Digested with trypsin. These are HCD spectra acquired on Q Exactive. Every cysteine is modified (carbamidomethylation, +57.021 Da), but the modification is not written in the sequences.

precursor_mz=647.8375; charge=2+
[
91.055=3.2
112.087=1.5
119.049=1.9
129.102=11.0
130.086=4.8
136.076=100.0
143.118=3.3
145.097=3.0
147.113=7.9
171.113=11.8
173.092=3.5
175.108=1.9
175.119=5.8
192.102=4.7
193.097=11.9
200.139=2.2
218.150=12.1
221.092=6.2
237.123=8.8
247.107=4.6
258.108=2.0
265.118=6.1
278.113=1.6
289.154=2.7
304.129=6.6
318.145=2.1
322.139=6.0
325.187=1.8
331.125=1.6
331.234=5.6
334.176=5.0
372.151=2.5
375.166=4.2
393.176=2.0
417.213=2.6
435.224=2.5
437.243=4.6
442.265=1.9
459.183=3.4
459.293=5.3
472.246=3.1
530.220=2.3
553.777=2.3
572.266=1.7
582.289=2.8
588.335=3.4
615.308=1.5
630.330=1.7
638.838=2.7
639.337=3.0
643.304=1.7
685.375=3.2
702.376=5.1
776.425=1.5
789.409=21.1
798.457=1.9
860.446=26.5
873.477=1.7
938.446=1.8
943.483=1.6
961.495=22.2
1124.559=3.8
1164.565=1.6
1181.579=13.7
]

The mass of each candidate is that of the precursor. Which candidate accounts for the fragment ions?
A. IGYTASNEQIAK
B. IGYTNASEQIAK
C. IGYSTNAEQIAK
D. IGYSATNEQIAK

Candidate A.

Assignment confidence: 0.99
Ion assignments:
129.10	y1-H2O
130.09	y1-NH3
136.08	imm(Y)
143.12	a2
145.10	internal TA-CO
147.11	y1
171.11	b2
173.09	internal TA
193.10	internal GY-CO
200.14	y2-H2O
218.15	y2
221.09	internal GY
237.12	internal YT-CO
247.11	internal YT-H2O
258.11	internal EQ
265.12	internal YT
304.13	internal GYT-H2O
322.14	internal GYT
331.13	internal SNE
331.23	y3
334.18	b3
372.15	internal NEQ
393.18	internal GYTA
417.21	b4-H2O
435.22	b4
442.27	y4-NH3
459.18	internal SNEQ
459.29	y4
472.25	y9-H2O 2+
553.78	y10-H2O 2+
582.29	y11-H2O 2+
588.34	y5
702.38	y6
789.41	y7
860.45	y8
943.48	y9-H2O
961.50	y9
1124.56	y10
1181.58	y11